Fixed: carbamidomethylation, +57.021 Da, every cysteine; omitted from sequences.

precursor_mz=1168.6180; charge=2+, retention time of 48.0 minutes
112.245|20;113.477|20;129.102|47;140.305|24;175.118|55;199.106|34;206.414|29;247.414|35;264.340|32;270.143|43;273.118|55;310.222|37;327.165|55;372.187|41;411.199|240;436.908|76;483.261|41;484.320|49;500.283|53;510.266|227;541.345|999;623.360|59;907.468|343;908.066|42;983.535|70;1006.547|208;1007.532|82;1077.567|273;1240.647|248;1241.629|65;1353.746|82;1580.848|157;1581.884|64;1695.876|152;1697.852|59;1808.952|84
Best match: SGAGVGVLN[+0.9840]NLLYAVGGHDGPLVR - 0.98
Mods: deamidation on N9 | Molecular formula: C103H166N30O32 | Bond coverage: 13 of 23 | Protein's organism: Homo sapiens | Measured neutral mass: 2335.221 Da | Residues whose order the peaks leave open: S1-G4, G6-V7, N10-L11, G16-D19, P21-V23
Matched peaks:
- 175.118: y(1)
- 484.320: y(4)
- 541.345: y(5)
- 907.468: y(9)
- 1006.547: y(10)
- 1077.567: y(11)
- 1240.647: y(12)
- 1353.746: y(13)
- 1580.848: y(15)
- 1695.876: y(16)
- 1808.952: y(17)
- 273.118: b(4)
- 372.187: b(5)
- 983.535: b(11)
- 411.199: b(6)-H2O
- 510.266: b(7)-H2O
- 623.360: b(8)-H2O
- 1241.629: b(13)-H2O

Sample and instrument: The sample originates from Homo sapiens. Digest: trypsin. Fragmented using HCD.